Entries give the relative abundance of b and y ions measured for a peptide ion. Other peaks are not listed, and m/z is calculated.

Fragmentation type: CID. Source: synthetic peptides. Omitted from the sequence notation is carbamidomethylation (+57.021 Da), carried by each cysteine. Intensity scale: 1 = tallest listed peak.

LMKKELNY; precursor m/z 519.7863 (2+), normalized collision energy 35
182.081 [0.28] <y1>
245.132 [0.18] <b2>
251.165 [0.04] <b4++>
296.124 [0.12] <y2>
315.686 [0.03] <b5++>
333.676 [0.01] <y5++>
372.228 [0.07] <b6++>
373.227 [0.04] <b3>
397.724 [0.33] <y6++>
409.208 [0.06] <y3>
429.249 [0.68] <b7++>
463.244 [0.64] <y7++>
501.322 [0.44] <b4>
538.251 [0.04] <y4>
630.364 [0.12] <b5>
666.346 [0.34] <y5>
743.448 [0.32] <b6>
794.441 [1.00] <y6>
857.491 [0.28] <b7>
925.481 [0.08] <y7>

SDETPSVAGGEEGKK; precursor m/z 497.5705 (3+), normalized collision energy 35
203.066 [0.12] <b2>
231.140 [0.01] <y4++>
332.109 [0.03] <b3>
388.201 [0.02] <y8++>
433.157 [0.03] <b4>
530.209 [0.26] <b5>
644.823 [1.00] <y13++>
702.336 [0.09] <y14++>

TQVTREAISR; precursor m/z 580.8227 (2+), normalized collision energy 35
175.119 [0.34] <y1>
230.114 [0.66] <b2>
262.151 [0.23] <y2>
329.182 [0.11] <b3>
358.190 [0.11] <b6++>
366.212 [0.09] <y6++>
375.235 [0.14] <y3>
393.709 [0.05] <b7++>
416.735 [0.11] <y7++>
430.230 [0.07] <b4>
446.272 [1.00] <y4>
450.251 [0.02] <b8++>
466.270 [0.25] <y8++>
493.767 [0.07] <b9++>
530.299 [0.23] <y9++>
575.315 [0.34] <y5>
586.331 [0.11] <b5>
715.373 [0.68] <b6>
731.416 [0.05] <y6>
786.410 [0.36] <b7>
832.464 [0.05] <y7>
899.495 [0.80] <b8>
931.532 [0.05] <y8>
986.527 [0.84] <b9>

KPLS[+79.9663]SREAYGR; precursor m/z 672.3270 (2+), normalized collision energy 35
226.155 [0.09] <b2>
232.140 [0.03] <y2>
298.145 [0.02] <y5++>
339.239 [0.02] <b3>
375.189 [0.01] <b6++>
395.204 [0.08] <y3>
419.712 [0.03] <y7++>
439.710 [0.02] <b7++>
466.241 [0.31] <y4>
475.229 [0.03] <b8++>
503.211 [0.12] <y8++>
506.237 [0.25] <b4>
559.753 [0.88] <y9++>
585.271 [0.06] <b10++>
593.269 [0.23] <b5>
595.283 [0.12] <y5>
608.280 [1.00] <y10++>
751.385 [0.03] <y6>
838.417 [0.22] <y7>
878.413 [0.10] <b7>
949.450 [0.02] <b8>
1005.415 [0.19] <y8>
1112.514 [0.03] <b9>
1118.499 [0.09] <y9>
1169.535 [0.02] <b10>
1215.552 [0.01] <y10>

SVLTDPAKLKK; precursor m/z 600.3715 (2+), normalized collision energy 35
187.108 [0.08] <b2>
275.208 [0.03] <y2>
300.192 [0.12] <b3>
388.292 [0.04] <y3>
400.255 [0.01] <y7++>
401.239 [0.06] <b4>
450.779 [0.10] <y8++>
507.321 [0.77] <y9++>
516.266 [0.20] <b5>
527.319 [0.04] <b10++>
556.856 [0.04] <y10++>
684.356 [1.00] <b7>
799.504 [0.17] <y7>
812.451 [0.03] <b8>
900.551 [0.28] <y8>
925.535 [0.17] <b9>
1013.635 [0.16] <y9>
1053.630 [0.29] <b10>

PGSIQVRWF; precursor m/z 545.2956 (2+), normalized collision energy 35
155.081 [0.02] <b2>
166.086 [0.04] <y1>
242.114 [0.15] <b3>
352.166 [0.07] <y2>
355.198 [0.08] <b4>
368.200 [0.02] <y5++>
369.716 [0.09] <b7++>
424.742 [0.02] <y6++>
462.756 [0.30] <b8++>
468.259 [0.03] <y7++>
483.256 [0.13] <b5>
496.769 [0.06] <y8++>
508.267 [0.44] <y3>
582.325 [0.11] <b6>
607.335 [0.49] <y4>
735.394 [1.00] <y5>
738.426 [0.25] <b7>
848.478 [0.17] <y6>
924.505 [0.07] <b8>
935.510 [0.23] <y7>
992.531 [0.26] <y8>

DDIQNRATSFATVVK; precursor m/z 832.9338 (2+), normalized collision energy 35
426.745 [0.01] <y8++>
446.297 [0.21] <y4>
472.204 [0.02] <b4>
501.236 [0.01] <b9++>
517.334 [0.13] <y5>
540.314 [0.01] <y10++>
586.247 [0.02] <b5>
597.336 [0.04] <y11++>
610.289 [0.02] <b11++>
660.813 [0.02] <b12++>
661.365 [0.02] <y12++>
664.403 [0.13] <y6>
710.347 [0.03] <b13++>
717.907 [0.04] <y13++>
742.348 [0.06] <b6>
751.435 [0.13] <y7>
759.881 [0.07] <b14++>
775.420 [0.45] <y14++>
813.385 [0.02] <b7>
852.483 [0.02] <y8>
914.433 [0.34] <b8>
923.520 [0.06] <y9>
1001.465 [0.57] <b9>
1148.533 [1.00] <b10>
1219.570 [0.20] <b11>
1518.755 [0.08] <b14>

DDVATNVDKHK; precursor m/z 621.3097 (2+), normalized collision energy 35
284.172 [0.33] <y2>
313.685 [0.10] <y5++>
330.130 [0.64] <b3>
401.167 [0.13] <b4>
412.267 [0.71] <y3>
421.230 [0.17] <y7++>
456.749 [0.41] <y8++>
479.727 [0.03] <b9++>
502.214 [0.22] <b5>
506.283 [1.00] <y9++>
527.294 [0.20] <y4>
548.257 [0.49] <b10++>
563.796 [0.49] <y10++>
616.257 [0.09] <b6>
715.326 [0.22] <b7>
740.405 [0.56] <y6>
830.353 [0.53] <b8>
841.453 [0.70] <y7>
912.490 [0.27] <y8>
958.448 [0.22] <b9>
1095.506 [0.10] <b10>

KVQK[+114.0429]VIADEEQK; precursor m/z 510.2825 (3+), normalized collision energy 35
228.171 [0.04] <b2>
275.171 [0.02] <y2>
349.221 [0.13] <b5++>
356.229 [0.31] <b3>
360.164 [0.05] <y6++>
404.214 [0.02] <y3>
405.763 [0.45] <b6++>
416.706 [0.14] <y7++>
441.282 [0.13] <b7++>
466.240 [0.02] <y8++>
498.795 [0.05] <b8++>
533.257 [0.06] <y4>
563.317 [0.04] <b9++>
587.309 [0.05] <y9++>
598.367 [0.06] <b4>
627.838 [0.04] <b10++>
648.284 [0.34] <y5>
651.338 [0.01] <y10++>
691.867 [0.07] <b11++>
697.436 [0.19] <b5>
700.873 [0.07] <y11++>
719.321 [1.00] <y6>
810.520 [0.03] <b6>
832.405 [0.22] <y7>
931.473 [0.01] <y8>

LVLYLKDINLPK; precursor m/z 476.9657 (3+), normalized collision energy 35
213.160 [0.15] <b2>
244.166 [0.09] <y2>
326.244 [0.03] <b3>
357.250 [0.08] <y3>
414.253 [0.10] <y7++>
423.260 [0.02] <b7++>
470.795 [0.10] <y8++>
471.293 [0.02] <y4>
489.307 [0.03] <b4>
536.824 [0.02] <b9++>
552.327 [0.11] <y9++>
584.377 [0.03] <y5>
593.366 [0.03] <b10++>
602.391 [0.04] <b5>
608.869 [1.00] <y10++>
658.403 [0.10] <y11++>
827.499 [0.02] <y7>
1072.640 [0.01] <b9>

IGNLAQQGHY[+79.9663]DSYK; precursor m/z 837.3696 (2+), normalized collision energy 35
285.156 [0.13] <b3>
310.176 [0.04] <y2>
397.208 [0.28] <y3>
398.240 [0.08] <b4>
469.277 [0.10] <b5>
475.176 [0.02] <y7++>
512.235 [0.12] <y4>
539.206 [0.02] <y8++>
581.756 [0.03] <b10++>
597.336 [0.09] <b6>
603.235 [0.01] <y9++>
639.269 [0.29] <b11++>
682.785 [0.05] <b12++>
695.295 [0.31] <y11++>
725.394 [0.14] <b7>
752.317 [0.35] <y12++>
755.265 [0.34] <y5>
764.317 [0.08] <b13++>
780.828 [0.43] <y13++>
782.416 [0.08] <b8>
892.324 [0.17] <y6>
919.474 [0.20] <b9>
949.345 [1.00] <y7>
1162.504 [0.14] <b10>
1205.462 [0.01] <y9>
1276.499 [0.48] <y10>
1277.531 [0.57] <b11>
1364.563 [0.09] <b12>
1389.583 [0.03] <y11>
1527.626 [0.17] <b13>

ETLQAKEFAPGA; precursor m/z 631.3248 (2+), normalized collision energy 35
244.129 [0.53] <y3>
315.166 [0.09] <y4>
344.182 [0.01] <b3>
459.738 [0.01] <y9++>
472.240 [0.03] <b4>
516.280 [0.06] <y10++>
543.277 [0.04] <b5>
558.290 [0.05] <b10++>
586.801 [0.05] <b11++>
591.277 [0.03] <y6>
671.372 [0.02] <b6>
719.372 [0.07] <y7>
790.409 [0.08] <y8>
800.415 [0.02] <b7>
918.468 [0.03] <y9>
947.483 [0.14] <b8>
1018.520 [1.00] <b9>
1031.552 [0.01] <y10>

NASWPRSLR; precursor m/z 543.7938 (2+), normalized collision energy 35
175.119 [0.44] <y1>
186.087 [0.38] <b2>
273.119 [0.12] <b3>
288.203 [0.06] <y2>
314.698 [0.12] <y5++>
375.235 [0.22] <y3>
407.738 [0.25] <y6++>
451.254 [0.38] <y7++>
456.738 [0.03] <b8++>
459.199 [0.03] <b4>
486.772 [0.22] <y8++>
531.336 [0.09] <y4>
628.389 [0.41] <y5>
712.353 [0.16] <b6>
799.385 [0.19] <b7>
814.468 [0.06] <y6>
901.500 [0.09] <y7>
912.469 [1.00] <b8>

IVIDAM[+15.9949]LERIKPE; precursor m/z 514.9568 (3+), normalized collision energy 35
213.160 [0.05] <b2>
551.800 [0.01] <y9++>
609.313 [0.05] <y10++>
665.855 [1.00] <y11++>
715.390 [0.05] <y12++>